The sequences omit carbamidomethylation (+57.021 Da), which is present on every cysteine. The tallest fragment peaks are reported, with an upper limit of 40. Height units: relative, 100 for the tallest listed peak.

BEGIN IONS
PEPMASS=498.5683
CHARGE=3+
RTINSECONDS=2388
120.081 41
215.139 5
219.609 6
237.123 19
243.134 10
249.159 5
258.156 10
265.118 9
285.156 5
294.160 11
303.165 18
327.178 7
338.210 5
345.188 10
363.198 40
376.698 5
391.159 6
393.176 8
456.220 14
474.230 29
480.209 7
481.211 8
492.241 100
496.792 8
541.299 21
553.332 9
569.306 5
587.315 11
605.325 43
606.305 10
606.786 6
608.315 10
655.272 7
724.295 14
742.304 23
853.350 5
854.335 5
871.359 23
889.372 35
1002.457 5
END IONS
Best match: TYQFDSFLESTR
P(correct): 0.99
Chemical formula: C67H96N16O23
Theoretical neutral mass: 1492.6834 Da
Matched intensity: 78%
Bonds covered: 7 of 11
Observed mass: 1492.683 Da
Residues the ladder does not order: T1-Y2, F4-D5, S10-R12
Ions assigned: {"y4": 492.241, "y5": 605.325, "imm(F)": 120.081, "y3": 363.198, "b7": 889.372, "y4-H2O": 474.230, "b6": 742.304, "b7-H2O": 871.359, "a2": 237.123, "y5++": 303.165, "b6-H2O": 724.295, "y5-H2O++": 294.160, "y5-H2O": 587.315, "y3-H2O": 345.188, "internal LE": 243.134, "y2-H2O": 258.156, "b2": 265.118, "b3": 393.176, "b5": 655.272, "internal QFD": 391.159, "internal LE-CO": 215.139, "b8": 1002.457, "y6++": 376.698}

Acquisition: Experimental condition: run type: standard. Fragmented using HCD. Origin: chemical peptide synthesis.